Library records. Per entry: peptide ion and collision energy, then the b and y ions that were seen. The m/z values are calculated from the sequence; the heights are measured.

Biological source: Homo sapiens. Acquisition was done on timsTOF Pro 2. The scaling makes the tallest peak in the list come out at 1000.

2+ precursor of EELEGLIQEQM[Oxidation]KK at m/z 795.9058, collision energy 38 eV
'422.243' '941' [y3+]
'550.302' '608' [y4+]
'679.344' '1000' [y5+]
'807.403' '863' [y6+]
'920.487' '529' [y7+]
'1041.510' '745' [b9+]
'1090.593' '863' [y9+]
'1219.635' '451' [y10+]

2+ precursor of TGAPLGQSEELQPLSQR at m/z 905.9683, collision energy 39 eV
'303.178' '308' [y2+]
'327.166' '406' [b4+]
'390.210' '615' [y3+]
'440.250' '549' [b5+]
'497.272' '483' [b6+]
'600.346' '1000' [y5+]
'625.330' '791' [b7+]
'712.362' '494' [b8+]
'728.405' '648' [y6+]
'841.405' '670' [b9+]
'841.489' '505' [y7+]
'970.448' '670' [b10+]
'970.532' '505' [y8+]
'1083.532' '110' [b11+]
'1099.574' '583' [y9+]
'1186.606' '670' [y10+]
'1211.590' '319' [b12+]
'1314.665' '275' [y11+]
'1371.686' '549' [y12+]

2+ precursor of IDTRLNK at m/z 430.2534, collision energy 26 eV
'229.118' '234' [b2+]
'261.156' '118' [y2+]
'374.240' '185' [y3+]
'486.267' '209' [b4+]
'530.341' '118' [y4+]
'599.351' '176' [b5+]
'631.389' '686' [y5+]
'713.394' '444' [b6+]
'746.416' '1000' [y6+]

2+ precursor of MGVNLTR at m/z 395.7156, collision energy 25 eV
'276.167' '131' [y2+]
'288.138' '161' [b3+]
'389.251' '281' [y3+]
'503.294' '645' [y4+]
'515.265' '45' [b5+]
'602.362' '351' [y5+]
'659.383' '1000' [y6+]

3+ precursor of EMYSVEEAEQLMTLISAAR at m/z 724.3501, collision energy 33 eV
'317.193' '492' [y3+]
'404.225' '508' [y4+]
'424.154' '613' [b3+]
'511.186' '621' [b4+]
'517.309' '734' [y5+]
'610.254' '105' [b5+]
'630.393' '298' [y6+]
'731.441' '814' [y7+]
'739.297' '419' [b6+]
'862.482' '1000' [y8+]
'868.339' '403' [b7+]
'939.376' '355' [b8+]
'975.566' '274' [y9+]
'1068.419' '218' [b9+]
'1196.478' '185' [b10+]
'1309.562' '194' [b11+]

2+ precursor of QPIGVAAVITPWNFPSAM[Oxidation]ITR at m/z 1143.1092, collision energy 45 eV
'339.203' '833' [b3+]
'566.330' '795' [b6+]
'637.367' '1000' [b7+]
'736.435' '680' [b8+]
'791.408' '744' [y7+]
'849.519' '731' [b9+]
'938.476' '718' [y8+]
'950.567' '539' [b10+]
'1052.519' '897' [y9+]
'1233.699' '577' [b12+]
'1335.651' '782' [y11+]

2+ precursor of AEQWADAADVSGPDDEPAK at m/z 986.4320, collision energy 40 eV
'586.262' '309' [b5+]
'772.326' '853' [b7+]
'828.373' '1000' [y8+]
'958.390' '721' [b9+]
'1014.474' '485' [y10+]
'1057.458' '926' [b10+]
'1129.501' '162' [y11+]
'1643.718' '338' [y16+]

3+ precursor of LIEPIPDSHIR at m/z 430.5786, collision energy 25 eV
'362.690' '225' [y6++]
'425.262' '203' [y3+]
'512.294' '152' [y4+]
'627.321' '130' [y5+]
'724.374' '1000' [y6+]
'837.458' '158' [y7+]
'934.510' '149' [y8+]

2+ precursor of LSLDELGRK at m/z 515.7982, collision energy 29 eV
'303.214' '134' [y2+]
'429.234' '202' [b4+]
'473.319' '221' [y4+]
'558.277' '117' [b5+]
'602.362' '443' [y5+]
'671.361' '119' [b6+]
'717.389' '1000' [y6+]
'728.383' '142' [b7+]
'830.473' '206' [y7+]
'884.484' '62' [b8+]
'917.505' '289' [y8+]

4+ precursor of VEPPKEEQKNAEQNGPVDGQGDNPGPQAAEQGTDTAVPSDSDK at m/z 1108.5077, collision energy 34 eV
'648.284' '1000' [y6+]
'660.799' '240' [y13++]
'818.389' '542' [y8+]
'985.951' '812' [y20++]
'1034.464' '427' [y10+]
'1135.511' '312' [y11+]

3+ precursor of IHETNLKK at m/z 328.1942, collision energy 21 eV
'251.150' '396' [b2+]
'275.208' '146' [y2+]
'302.195' '591' [y5++]
'366.716' '421' [y6++]
'380.193' '335' [b3+]
'388.292' '402' [y3+]
'435.246' '756' [y7++]
'481.241' '457' [b4+]
'502.335' '305' [y4+]
'595.283' '1000' [b5+]
'603.382' '274' [y5+]
'732.425' '268' [y6+]

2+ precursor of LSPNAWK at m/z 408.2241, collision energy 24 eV
'333.192' '155' [y2+]
'404.229' '54' [y3+]
'412.219' '56' [b4+]
'483.256' '68' [b5+]
'518.272' '101' [y4+]
'615.325' '1000' [y5+]
'669.336' '57' [b6+]
'702.357' '347' [y6+]

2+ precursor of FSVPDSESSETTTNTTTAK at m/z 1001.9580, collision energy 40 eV
'319.198' '925' [y3+]
'334.176' '642' [b3+]
'420.245' '925' [y4+]
'431.229' '731' [b4+]
'521.293' '358' [y5+]
'546.256' '1000' [b5+]
'736.384' '776' [y7+]
'762.330' '836' [b7+]
'837.431' '507' [y8+]
'936.395' '149' [b9+]
'938.479' '642' [y9+]
'1065.437' '448' [b10+]
'1067.521' '552' [y10+]
'1154.554' '597' [y11+]
'1241.586' '448' [y12+]
'1482.623' '776' [b14+]